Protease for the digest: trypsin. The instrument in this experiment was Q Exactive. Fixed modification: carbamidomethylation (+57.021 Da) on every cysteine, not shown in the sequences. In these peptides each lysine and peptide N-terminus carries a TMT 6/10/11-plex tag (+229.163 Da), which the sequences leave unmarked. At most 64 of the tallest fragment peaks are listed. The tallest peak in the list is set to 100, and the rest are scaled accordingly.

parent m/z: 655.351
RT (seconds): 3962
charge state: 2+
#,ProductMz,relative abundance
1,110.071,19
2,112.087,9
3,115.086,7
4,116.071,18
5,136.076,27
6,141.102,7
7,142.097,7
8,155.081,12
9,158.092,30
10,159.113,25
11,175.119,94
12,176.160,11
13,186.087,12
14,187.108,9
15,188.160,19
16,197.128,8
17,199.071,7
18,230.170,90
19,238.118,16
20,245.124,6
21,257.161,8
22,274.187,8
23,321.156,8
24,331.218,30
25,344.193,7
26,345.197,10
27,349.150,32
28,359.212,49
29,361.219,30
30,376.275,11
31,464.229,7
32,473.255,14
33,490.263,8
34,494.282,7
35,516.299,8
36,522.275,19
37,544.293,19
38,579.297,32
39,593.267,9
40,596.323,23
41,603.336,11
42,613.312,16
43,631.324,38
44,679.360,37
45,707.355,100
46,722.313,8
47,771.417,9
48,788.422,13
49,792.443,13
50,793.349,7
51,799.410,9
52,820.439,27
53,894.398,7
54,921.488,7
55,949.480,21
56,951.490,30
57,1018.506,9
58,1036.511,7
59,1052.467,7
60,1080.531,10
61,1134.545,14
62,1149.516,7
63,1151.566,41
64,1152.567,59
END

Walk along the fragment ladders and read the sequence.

Precursor record: m/z 655.351 | charge 2+ | neutral mass 1308.687 Da.

y ions, from the C-terminus, starting at water plus a proton (19.018):
y1 175.119: +156.101 = R
y2 274.187: +99.068 = V
y3 361.219: +87.032 = S
y4 490.263: +129.044 = E
y? 788.422: +298.159 = a gap (residues unknown)
y? 951.490: +163.068 = Y
Delta (MH+ - last y): 358.20 = E with the terminal +229.16

b ladder (N-terminus first), start = proton (1.007):
b1 359.212: +358.205 = E with the terminal +229.16
b2 522.275: +163.063 = Y
b3 579.297: +57.022 = G
b4 707.355: +128.058 = Q
b5 820.439: +113.084 = L/I
b6 949.480: +129.041 = E
b7 1036.511: +87.031 = S
Delta (MH+ - H2O - last b): 255.17 = a gap, perhaps R + V

The matching sequence is EYGQIESVR, which has a calculated mass of 1308.688 Da. The steps do not tell L from I, so the letters chosen there are not shown by the ladders.

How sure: confident, 99%
Fragment annotation: y1 +R 175.119, y2 +V 274.187, y3 +S 361.219, y4 +E 490.263, y7 +GQI 788.422, y8 +Y 951.490, b1 +E 359.212, b2 +Y 522.275, b3 +G 579.297, b4 +Q 707.355, b5 +I 820.439, b6 +E 949.480, b7 +S 1036.511, y1-NH3 158.092, y2-NH3 257.161, y3-NH3 344.193, b7-H2O 1018.506, a1 331.218, a2 494.282, a4 679.360, a5 792.443, a6 921.488, int SV-CO 159.113, int GQ 186.087, int SV 187.108, int YGQ 349.150, R-NH3 immonium 112.087, Y immonium 136.076, cleaved tag 230.170